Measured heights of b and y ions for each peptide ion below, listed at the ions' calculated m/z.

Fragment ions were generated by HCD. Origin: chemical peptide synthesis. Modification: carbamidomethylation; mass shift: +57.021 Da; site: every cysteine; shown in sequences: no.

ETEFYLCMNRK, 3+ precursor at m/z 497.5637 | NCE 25
[147.113,3%] <y1>
[231.098,4%] <b2>
[274.652,1%] <y4++>
[303.214,1%] <y2>
[354.668,20%] <y5++>
[411.210,46%] <y6++>
[417.257,2%] <y3>
[492.741,100%] <y7++>
[548.297,9%] <y4>
[566.276,94%] <y8++>
[630.797,51%] <y9++>
[681.321,9%] <y10++>
[708.328,16%] <y5>
[821.412,8%] <y6>
[984.475,2%] <y7>

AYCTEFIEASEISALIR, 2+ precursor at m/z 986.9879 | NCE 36
[175.119,37%] <y1>
[235.108,25%] <b2>
[288.203,8%] <y2>
[395.138,16%] <b3>
[401.287,9%] <y3>
[472.324,12%] <y4>
[496.186,2%] <b4>
[559.356,25%] <y5>
[625.229,5%] <b5>
[672.440,29%] <y6>
[772.297,3%] <b6>
[801.483,14%] <y7>
[888.515,42%] <y8>
[959.552,70%] <y9>
[1088.595,100%] <y10>
[1201.679,59%] <y11>
[1348.747,55%] <y12>
[1477.790,14%] <y13>
[1578.837,11%] <y14>
[1738.868,1%] <y15>

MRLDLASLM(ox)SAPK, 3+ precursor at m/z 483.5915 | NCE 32
[147.113,26%] <y1>
[201.120,24%] <b3++>
[244.166,92%] <y2>
[258.634,8%] <b4++>
[275.139,4%] <y5++>
[288.149,3%] <b2>
[315.203,14%] <y3>
[331.681,8%] <y6++>
[375.197,3%] <y7++>
[402.235,34%] <y4>
[516.260,100%] <b4>
[549.270,48%] <y5>
[629.344,84%] <b5>
[662.354,14%] <y6>
[700.381,38%] <b6>
[749.386,38%] <y7>
[787.413,26%] <b7>
[820.423,5%] <y8>
[900.497,7%] <b8>

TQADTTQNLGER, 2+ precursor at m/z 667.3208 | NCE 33
[175.119,10%] <y1>
[230.114,83%] <b2>
[301.151,15%] <b3>
[304.162,2%] <y2>
[361.183,18%] <y3>
[409.212,1%] <y7++>
[416.178,5%] <b4>
[459.736,1%] <y8++>
[474.267,8%] <y4>
[517.225,2%] <b5>
[588.310,15%] <y5>
[616.797,1%] <y11++>
[618.273,1%] <b6>
[716.369,16%] <y6>
[746.332,1%] <b7>
[817.416,24%] <y7>
[860.374,1%] <b8>
[918.464,31%] <y8>
[973.458,1%] <b9>
[1033.491,38%] <y9>
[1104.528,100%] <y10>
[1232.587,1%] <y11>

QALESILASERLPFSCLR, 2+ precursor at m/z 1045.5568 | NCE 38
[175.119,100%] <y1>
[200.103,71%] <b2>
[288.203,18%] <y2>
[313.187,54%] <b3>
[442.230,22%] <b4>
[448.234,6%] <y3>
[529.262,18%] <b5>
[535.266,17%] <y4>
[589.311,3%] <y9++>
[642.346,4%] <b6>
[668.346,19%] <y11++>
[724.888,10%] <y12++>
[779.387,80%] <y6>
[824.946,49%] <y14++>
[892.471,45%] <y7>
[981.527,5%] <y17++>
[1048.572,4%] <y8>
[1198.643,12%] <b11>

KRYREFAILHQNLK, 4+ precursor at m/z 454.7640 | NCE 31
[147.113,53%] <y1>
[260.197,8%] <y2>
[285.203,1%] <b2>
[317.843,2%] <b7+++>
[320.182,32%] <y5++>
[355.538,1%] <b8+++>
[367.209,5%] <b5++>
[374.240,13%] <y3>
[376.724,6%] <y6++>
[438.919,21%] <b10+++>
[440.743,5%] <b6++>
[476.262,51%] <b7++>
[481.605,51%] <b11+++>
[502.298,32%] <y4>
[511.284,5%] <y12+++>
[519.620,98%] <b12+++>
[532.804,93%] <b8++>
[542.319,13%] <y9++>
[557.314,19%] <b13+++>
[563.318,16%] <y13+++>
[589.346,100%] <b9++>
[639.357,21%] <y5>
[657.875,46%] <b10++>
[721.904,5%] <b11++>
[752.441,3%] <y6>
[778.926,6%] <b12++>
[951.516,1%] <b7>
[1064.600,2%] <b8>
[1177.684,1%] <b9>

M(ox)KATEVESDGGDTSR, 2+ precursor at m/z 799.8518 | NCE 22
[276.138,58%] <b2>
[347.175,67%] <b3>
[363.199,49%] <y3>
[577.265,54%] <b5>
[592.269,88%] <y6>
[676.333,79%] <b6>
[707.295,49%] <y7>
[794.328,44%] <y8>
[805.376,56%] <b7>
[923.370,85%] <y9>
[1007.435,68%] <b9>
[1022.439,65%] <y10>
[1151.481,49%] <y11>
[1236.505,60%] <b12>
[1252.529,100%] <y12>
[1323.566,69%] <y13>

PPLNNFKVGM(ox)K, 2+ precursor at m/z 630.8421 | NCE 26
[147.113,7%] <y1>
[195.113,5%] <b2>
[294.148,4%] <y2>
[308.197,3%] <b3>
[351.170,22%] <y3>
[422.240,3%] <b4>
[450.238,10%] <y4>
[477.247,5%] <y8++>
[533.789,5%] <y9++>
[557.789,7%] <b10++>
[578.333,2%] <y5>
[582.316,100%] <y10++>
[683.351,5%] <b6>
[725.401,2%] <y6>
[811.446,13%] <b7>
[839.444,5%] <y7>
[910.515,15%] <b8>
[953.487,9%] <y8>
[967.536,3%] <b9>
[1066.571,11%] <y9>
[1163.624,11%] <y10>

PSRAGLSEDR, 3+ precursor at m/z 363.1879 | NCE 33
[175.119,73%] <y1>
[185.092,5%] <b2>
[235.130,4%] <b5++>
[290.146,39%] <y2>
[341.193,5%] <b3>
[419.188,15%] <y3>
[469.252,31%] <b5>
[495.752,100%] <y9++>
[506.221,37%] <y4>
[582.336,8%] <b6>
[676.326,9%] <y6>
[747.363,16%] <y7>

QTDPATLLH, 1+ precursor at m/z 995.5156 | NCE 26
[156.077,40%] <y1>
[269.161,12%] <y2>
[382.245,12%] <y3>
[483.293,9%] <y4>
[614.278,34%] <b6>
[727.362,100%] <b7>
[840.446,25%] <b8>

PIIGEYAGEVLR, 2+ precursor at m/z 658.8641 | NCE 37
[175.119,44%] <y1>
[211.144,92%] <b2>
[288.203,8%] <y2>
[324.228,5%] <b3>
[387.271,11%] <y3>
[516.314,4%] <y4>
[573.336,17%] <y5>
[644.373,21%] <y6>
[807.436,42%] <y7>
[936.479,14%] <y8>
[993.500,100%] <y9>
[1106.584,97%] <y10>
[1219.668,16%] <y11>

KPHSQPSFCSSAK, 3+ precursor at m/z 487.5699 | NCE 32
[147.113,18%] <y1>
[218.150,13%] <y2>
[225.627,13%] <b4++>
[226.155,26%] <b2>
[276.626,5%] <y5++>
[289.656,20%] <b5++>
[305.182,14%] <y3>
[338.182,10%] <b6++>
[350.160,8%] <y6++>
[363.214,13%] <b3>
[381.698,16%] <b7++>
[392.214,42%] <y4>
[442.203,51%] <y8++>
[450.246,6%] <b4>
[455.233,2%] <b8++>
[552.245,87%] <y5>
[578.305,51%] <b5>
[618.277,8%] <y11++>
[657.798,7%] <b12++>
[666.804,7%] <y12++>
[699.313,100%] <y6>
[762.389,11%] <b7>
[786.345,68%] <y7>
[883.398,72%] <y8>
[909.458,2%] <b8>
[1098.488,2%] <y10>